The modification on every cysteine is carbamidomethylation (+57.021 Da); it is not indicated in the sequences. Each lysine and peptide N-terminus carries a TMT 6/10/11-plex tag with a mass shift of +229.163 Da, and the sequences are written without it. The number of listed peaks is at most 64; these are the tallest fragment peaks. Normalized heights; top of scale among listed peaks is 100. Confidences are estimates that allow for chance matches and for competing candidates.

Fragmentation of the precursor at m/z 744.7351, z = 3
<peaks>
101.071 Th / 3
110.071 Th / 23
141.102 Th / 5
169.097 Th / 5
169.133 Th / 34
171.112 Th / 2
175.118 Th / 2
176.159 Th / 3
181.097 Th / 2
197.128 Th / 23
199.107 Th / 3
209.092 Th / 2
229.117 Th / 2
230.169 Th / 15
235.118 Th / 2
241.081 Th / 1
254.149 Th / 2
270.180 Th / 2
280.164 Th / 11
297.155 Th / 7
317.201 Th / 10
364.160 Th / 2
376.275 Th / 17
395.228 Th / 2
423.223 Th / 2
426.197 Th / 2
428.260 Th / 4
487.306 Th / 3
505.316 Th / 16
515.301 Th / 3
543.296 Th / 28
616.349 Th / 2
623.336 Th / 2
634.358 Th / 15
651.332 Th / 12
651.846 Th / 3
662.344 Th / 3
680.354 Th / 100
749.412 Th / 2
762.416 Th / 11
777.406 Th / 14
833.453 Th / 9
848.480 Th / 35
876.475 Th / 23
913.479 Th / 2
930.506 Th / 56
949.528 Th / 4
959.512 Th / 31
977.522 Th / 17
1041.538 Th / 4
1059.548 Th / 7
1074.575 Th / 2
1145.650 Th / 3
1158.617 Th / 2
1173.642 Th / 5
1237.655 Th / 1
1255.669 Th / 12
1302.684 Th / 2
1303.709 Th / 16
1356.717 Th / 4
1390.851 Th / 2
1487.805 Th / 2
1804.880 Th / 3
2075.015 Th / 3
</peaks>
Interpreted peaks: 376.275 = y1 +K | 505.316 = y2 +E | 634.358 = y3 +E | 762.416 = y4 +Q | 833.453 = y5 +A | 930.506 = y6 +P | 1059.548 = y7 +E | 1158.617 = y8 +V | 1255.669 = y9 +P | 1356.717 = y10 +T | 317.201 = b1 +S | 543.296 = b3 +PE | 680.354 = b4 +H | 777.406 = b5 +P | 876.475 = b6 +V | 977.522 = b7 +T | 1074.575 = b8 +P | 1173.642 = b9 +V | 1302.684 = b10 +E | 651.846 = b10++ | 487.306 = y2-H2O | 616.349 = y3-H2O | 913.479 = y6-NH3 | 1041.538 = y7-H2O | 1237.655 = y9-H2O | 662.344 = b4-H2O | 959.512 = b7-H2O | 515.301 = a3 | 749.412 = a5 | 848.480 = a6 | 949.528 = a7 | 1145.650 = a9 | 141.102 = internal-PA-CO | 169.097 = internal-PA | 169.133 = internal-PV-CO | 171.112 = internal-TP-CO | 181.097 = internal-TP-H2O | 197.128 = internal-PV | 199.107 = internal-TP | 229.117 = internal-VE | 235.118 = internal-HP | 297.155 = internal-PAQ | 364.160 = internal-PEH | 395.228 = internal-PVTP | 423.223 = internal-PVEP | 426.197 = internal-EPAQ | 623.336 = internal-PVTPVE | 101.071 = imm. Q | 110.071 = imm. H | 230.169 = tag ion
Suggested sequence: SPEHPVTPVEPAQEEK 99%
Calculated mass: 2231.1840 Da; Mass error: -0.2 ppm; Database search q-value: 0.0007; Protein: FERM domain-containing protein (NEMVEDRAFT_v1g176215, A7T1E3); Protein positions: 365-380; Neutral mass: 2231.183 Da; Order not shown by the fragments: P2-E3

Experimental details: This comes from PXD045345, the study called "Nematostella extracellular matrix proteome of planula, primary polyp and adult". Organism(s): Nematostella vectensis. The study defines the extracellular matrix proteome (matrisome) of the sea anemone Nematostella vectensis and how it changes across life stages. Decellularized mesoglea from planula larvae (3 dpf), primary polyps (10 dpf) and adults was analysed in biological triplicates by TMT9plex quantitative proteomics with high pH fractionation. Sample conditions: material: decellularized mesoglea (extracellular matrix). The digestion used trypsin. Instrument of acquisition: Q Exactive.